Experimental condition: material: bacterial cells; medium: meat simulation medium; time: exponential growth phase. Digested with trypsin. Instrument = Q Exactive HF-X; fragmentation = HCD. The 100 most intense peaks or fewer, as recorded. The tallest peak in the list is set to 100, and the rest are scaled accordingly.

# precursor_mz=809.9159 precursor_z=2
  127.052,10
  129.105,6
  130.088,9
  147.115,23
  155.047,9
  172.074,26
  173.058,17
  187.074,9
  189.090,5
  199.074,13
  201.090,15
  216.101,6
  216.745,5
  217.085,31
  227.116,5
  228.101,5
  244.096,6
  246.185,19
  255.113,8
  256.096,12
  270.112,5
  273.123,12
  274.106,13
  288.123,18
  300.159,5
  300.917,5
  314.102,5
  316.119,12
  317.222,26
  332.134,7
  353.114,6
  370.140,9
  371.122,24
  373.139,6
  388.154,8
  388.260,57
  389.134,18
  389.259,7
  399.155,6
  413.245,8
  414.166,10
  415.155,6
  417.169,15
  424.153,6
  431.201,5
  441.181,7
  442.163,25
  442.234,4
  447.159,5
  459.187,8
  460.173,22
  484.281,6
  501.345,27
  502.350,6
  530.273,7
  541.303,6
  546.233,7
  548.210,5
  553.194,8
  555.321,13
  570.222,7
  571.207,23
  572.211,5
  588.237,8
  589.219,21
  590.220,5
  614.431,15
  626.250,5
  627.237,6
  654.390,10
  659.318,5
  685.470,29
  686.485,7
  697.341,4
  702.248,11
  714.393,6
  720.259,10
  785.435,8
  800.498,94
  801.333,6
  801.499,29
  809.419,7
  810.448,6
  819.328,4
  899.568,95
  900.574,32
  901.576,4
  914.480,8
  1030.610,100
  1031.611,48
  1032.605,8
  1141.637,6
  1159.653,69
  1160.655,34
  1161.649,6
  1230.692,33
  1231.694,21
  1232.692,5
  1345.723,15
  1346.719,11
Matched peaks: 1030.610: y10 | 899.568: y9 | 800.498: y8 | 1159.653: y11 | 388.260: y4 | 1031.611: y10 13C | 1160.655: y11 13C | 1230.692: y12 | 900.574: y9 13C | 217.085: internal N(deam)T | 685.470: y7 | 801.499: y8 13C | 501.345: y5 | 317.222: y3 | 442.163: b5-H2O | 371.122: b4-H2O | 147.115: y1 | 571.207: b6-H2O | 460.173: b5 | 1231.694: y12 13C | 589.219: b6 | 246.185: y2 | 288.123: internal TDA | 389.134: b4 | 173.058: b2 | 614.431: y6 | 201.090: internal AE | 1345.723: y13 | 417.169: internal TDAE | 274.106: b3 | 199.074: internal N(deam)T-H2O | 256.096: b3-H2O | 316.119: internal DAE | 702.248: b7-H2O | 1346.719: y13 13C | 720.259: b7 | 187.074: internal DA | 130.088: y1-NH3 | 155.047: b2-H2O | 413.245: internal DALI | 332.134: internal AEM | 129.105: y1-H2O | 502.350: y5 13C | 1141.637: y11-H2O | 1161.649: y11 13C2 | 300.159: internal DAL | 270.112: internal TDA-H2O | 572.211: b6-H2O 13C | 1232.692: y12 13C2 | 590.220: b6 13C | 431.201: internal AEMV | 447.159: internal DAEM | 189.090: internal N(deam)T-CO | 901.576: y9 13C2 | 819.328: b8
Assignment: GN(deam)TDAEMVDALIAAVK (prob. 90%)
Elemental formula: C68H115N17O26S
Calculated mass: 1617.7920 Da
Intensity explained: 78%
Protein match: Aldehyde-alcohol dehydrogenase (adhE, A0AB35G039)
Residues: 826-841
Taxon: Leuconostoc gelidum
Stretches of unproven order: G1-N2